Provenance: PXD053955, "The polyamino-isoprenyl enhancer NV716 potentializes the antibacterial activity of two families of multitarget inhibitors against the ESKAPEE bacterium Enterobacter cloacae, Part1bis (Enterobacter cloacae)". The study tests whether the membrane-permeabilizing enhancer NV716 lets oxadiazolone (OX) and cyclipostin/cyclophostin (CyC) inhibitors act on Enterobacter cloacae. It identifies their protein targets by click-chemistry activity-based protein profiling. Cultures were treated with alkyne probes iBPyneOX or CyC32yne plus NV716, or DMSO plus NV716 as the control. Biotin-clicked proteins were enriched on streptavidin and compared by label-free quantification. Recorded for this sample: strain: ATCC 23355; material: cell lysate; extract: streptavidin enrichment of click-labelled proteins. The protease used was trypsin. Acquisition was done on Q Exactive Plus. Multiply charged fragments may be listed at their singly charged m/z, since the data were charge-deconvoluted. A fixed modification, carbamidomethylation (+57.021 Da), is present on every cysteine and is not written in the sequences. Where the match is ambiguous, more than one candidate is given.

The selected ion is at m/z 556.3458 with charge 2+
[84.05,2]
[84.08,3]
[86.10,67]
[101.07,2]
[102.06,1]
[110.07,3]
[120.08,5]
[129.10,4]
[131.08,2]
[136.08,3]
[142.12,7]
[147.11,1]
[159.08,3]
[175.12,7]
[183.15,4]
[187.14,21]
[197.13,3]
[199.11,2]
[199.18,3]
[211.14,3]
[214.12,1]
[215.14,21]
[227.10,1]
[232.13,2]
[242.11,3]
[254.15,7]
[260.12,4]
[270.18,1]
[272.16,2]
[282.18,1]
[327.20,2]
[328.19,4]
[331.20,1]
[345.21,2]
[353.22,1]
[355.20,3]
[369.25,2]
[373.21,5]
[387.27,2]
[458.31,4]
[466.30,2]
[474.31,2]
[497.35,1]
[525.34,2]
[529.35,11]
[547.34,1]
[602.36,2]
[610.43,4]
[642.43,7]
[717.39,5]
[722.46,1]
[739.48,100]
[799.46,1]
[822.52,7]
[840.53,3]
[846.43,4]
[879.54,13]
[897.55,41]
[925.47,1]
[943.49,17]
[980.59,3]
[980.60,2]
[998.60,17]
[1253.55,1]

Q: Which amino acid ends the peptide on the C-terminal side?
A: R, arginine.

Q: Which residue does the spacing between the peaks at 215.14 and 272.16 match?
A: The residue mass of glycine (G) is 57.02, which matches the gap of 57.02.

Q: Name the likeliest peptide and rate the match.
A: ITGTPLAALVR (high)

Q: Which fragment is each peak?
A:
739.48 → y7
86.10 → Imm-L/I
897.55 → y9
215.14 → b2
187.14 → a2
998.60 → y10
879.54 → y9-H2O
529.35 → y5
175.12 → y1
254.15 → b3-H2O
642.43 → y6
822.52 → y8-H2O
373.21 → b4
260.12 → TGT internal
183.15 → PL-CO internal
458.31 → y4
159.08 → TG internal
355.20 → b4-H2O
980.59 → y10-H2O
840.53 → y8
211.14 → PL internal
242.11 → TGT-H2O internal
197.13 → b2-H2O
345.21 → a4
387.27 → y3
272.16 → b3
466.30 → PLAAL internal
131.08 → TG-CO internal
369.25 → LAAL internal
199.11 → TP internal
722.46 → y7-NH3
353.22 → PLAA internal
547.34 → precursor-H2O++
282.18 → PLA internal

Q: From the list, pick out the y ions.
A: y1, y3, y4, y5, y6, y7, y8, y9 and y10.

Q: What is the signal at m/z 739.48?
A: m/z 739.48 is due to y7, that is, the last 7 residues (PLAALVR), charge 1+.

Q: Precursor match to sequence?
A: m/z calculated: 556.3453. Resulting error: +0.9 ppm.